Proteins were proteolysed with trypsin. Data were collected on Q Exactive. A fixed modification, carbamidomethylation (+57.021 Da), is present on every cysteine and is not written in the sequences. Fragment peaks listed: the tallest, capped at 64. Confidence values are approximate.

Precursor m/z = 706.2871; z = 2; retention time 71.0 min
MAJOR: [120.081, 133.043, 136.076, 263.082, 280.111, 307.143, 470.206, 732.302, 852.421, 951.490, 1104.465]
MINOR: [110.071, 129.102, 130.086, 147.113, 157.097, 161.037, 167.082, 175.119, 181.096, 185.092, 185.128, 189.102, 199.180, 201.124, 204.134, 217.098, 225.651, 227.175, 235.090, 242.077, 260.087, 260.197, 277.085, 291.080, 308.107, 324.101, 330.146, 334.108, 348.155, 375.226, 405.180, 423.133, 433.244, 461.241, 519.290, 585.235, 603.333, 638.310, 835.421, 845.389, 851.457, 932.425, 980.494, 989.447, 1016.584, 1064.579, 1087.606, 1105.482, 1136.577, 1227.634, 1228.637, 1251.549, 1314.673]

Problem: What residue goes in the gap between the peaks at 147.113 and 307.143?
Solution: The separation is 160.030, consistent with cysteine (C) with carbamidomethylation at residue mass 160.031.

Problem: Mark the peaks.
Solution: 147.113 y1, 307.143 y2, 470.206 y3, 585.235 y4, 732.302 y5, 845.389 y6, 932.425 y7, 989.447 y8, 1104.465 y9, 1251.549 y10, 308.107 b2, 423.133 b3, 129.102 y1-18, 130.086 y1-17, 133.043 a1, 280.111 a2, 201.124 SL internal, 242.077 DGS-18 internal, 260.087 DGS internal, 324.101 YC internal, 120.081 imm(F), 136.076 imm(Y)

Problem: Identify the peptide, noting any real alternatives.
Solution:
1. CFDGSLFDYCK (confident)

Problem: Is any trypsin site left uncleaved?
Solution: Missed sites: 0.

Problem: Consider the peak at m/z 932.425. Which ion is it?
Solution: m/z 932.425 is labelled y7, which refers to the last 7 residues (SLFDYCK), charge 1+.